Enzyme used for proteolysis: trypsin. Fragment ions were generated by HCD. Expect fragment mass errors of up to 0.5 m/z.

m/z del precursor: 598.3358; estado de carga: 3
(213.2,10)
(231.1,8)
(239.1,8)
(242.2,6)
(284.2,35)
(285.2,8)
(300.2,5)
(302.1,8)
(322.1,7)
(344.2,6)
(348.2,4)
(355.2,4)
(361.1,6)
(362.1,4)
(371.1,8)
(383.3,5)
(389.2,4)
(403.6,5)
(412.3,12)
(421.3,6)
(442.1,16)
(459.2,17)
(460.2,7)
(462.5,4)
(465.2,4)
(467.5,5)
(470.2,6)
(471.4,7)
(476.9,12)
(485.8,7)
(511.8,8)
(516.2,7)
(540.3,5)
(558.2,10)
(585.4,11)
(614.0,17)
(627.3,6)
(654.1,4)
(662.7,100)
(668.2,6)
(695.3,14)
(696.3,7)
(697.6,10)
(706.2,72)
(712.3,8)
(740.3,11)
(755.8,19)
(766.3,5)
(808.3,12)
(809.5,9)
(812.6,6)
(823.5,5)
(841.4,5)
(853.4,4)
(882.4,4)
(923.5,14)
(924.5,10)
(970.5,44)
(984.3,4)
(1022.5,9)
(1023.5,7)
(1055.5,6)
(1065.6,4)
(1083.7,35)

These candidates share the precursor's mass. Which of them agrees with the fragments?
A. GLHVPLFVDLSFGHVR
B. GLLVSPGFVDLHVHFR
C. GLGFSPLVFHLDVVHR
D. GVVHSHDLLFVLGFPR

Option: B; peptide: GLLVSPGFVDLHVHFR. How many b and y ions match? 1 for A, 20 for B, 5 for C and 1 for D.

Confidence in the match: confident, 99%
Assigned peaks: y11^2 = 662.7, y12^2 = 706.2, b3 = 284.2, y13^2 = 755.8, y10^2 = 614.0, y3 = 459.2, y11^3 or y3-17 = 442.1, y7 = 923.5, y5 = 695.3, y6 = 808.3, y9^2 = 585.4, y4 = 558.2, y7 M+1 = 924.5, y8 = 1022.5, y8^2 = 511.8, y2 = 322.1, y5 M+1 = 696.3, y8 M+1 = 1023.5, y3 M+1 = 460.2, b5 = 470.2, b4 = 383.3, y5^2 = 348.2, a4 = 355.2